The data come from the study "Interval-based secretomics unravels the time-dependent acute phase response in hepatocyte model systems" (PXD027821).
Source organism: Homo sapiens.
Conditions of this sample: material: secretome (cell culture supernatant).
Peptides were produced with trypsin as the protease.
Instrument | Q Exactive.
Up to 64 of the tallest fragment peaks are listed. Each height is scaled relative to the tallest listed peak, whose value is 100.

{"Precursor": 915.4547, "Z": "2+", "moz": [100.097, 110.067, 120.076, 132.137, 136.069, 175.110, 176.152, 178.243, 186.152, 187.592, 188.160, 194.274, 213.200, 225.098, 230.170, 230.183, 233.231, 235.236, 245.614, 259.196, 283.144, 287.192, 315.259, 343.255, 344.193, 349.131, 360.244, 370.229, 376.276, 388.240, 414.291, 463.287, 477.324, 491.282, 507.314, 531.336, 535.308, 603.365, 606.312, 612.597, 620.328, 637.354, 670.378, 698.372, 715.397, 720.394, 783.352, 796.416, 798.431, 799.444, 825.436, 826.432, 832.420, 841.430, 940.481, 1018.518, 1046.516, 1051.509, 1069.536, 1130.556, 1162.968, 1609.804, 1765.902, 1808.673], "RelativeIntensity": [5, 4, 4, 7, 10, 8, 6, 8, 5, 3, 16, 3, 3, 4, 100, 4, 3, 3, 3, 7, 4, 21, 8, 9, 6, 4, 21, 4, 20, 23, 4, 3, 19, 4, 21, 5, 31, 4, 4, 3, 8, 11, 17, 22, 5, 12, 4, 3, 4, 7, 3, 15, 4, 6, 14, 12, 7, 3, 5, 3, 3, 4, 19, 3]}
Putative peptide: [+229.1629]-GTFYQGYM[+15.9949]C[+57.0215]TK[+229.1629]
Estimated confidence: firm
Calculated monoisotopic mass: 1828.8894 Da
Matched intensity: 63%
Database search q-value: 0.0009
Taxon: Homo sapiens
Neutral mass: 1828.895 Da
Identified fragments:
- y(1), 376.276
- y(2), 477.324
- y(3), 637.354
- b(1), 287.192
- b(2), 388.240
- b(3), 535.308
- b(4), 698.372
- b(5), 826.432
- b(7), 1046.516
- y(3)-NH3, 620.328
- y(4)-CH4SO, 720.394
- y(6)-CH4SO, 940.481
- b(2)-H2O, 370.229
- a(1), 259.196
- a(2), 360.244
- a(3), 507.314
- a(4), 670.378
- a(5), 798.431
- a(7), 1018.518
- whole tag, 230.170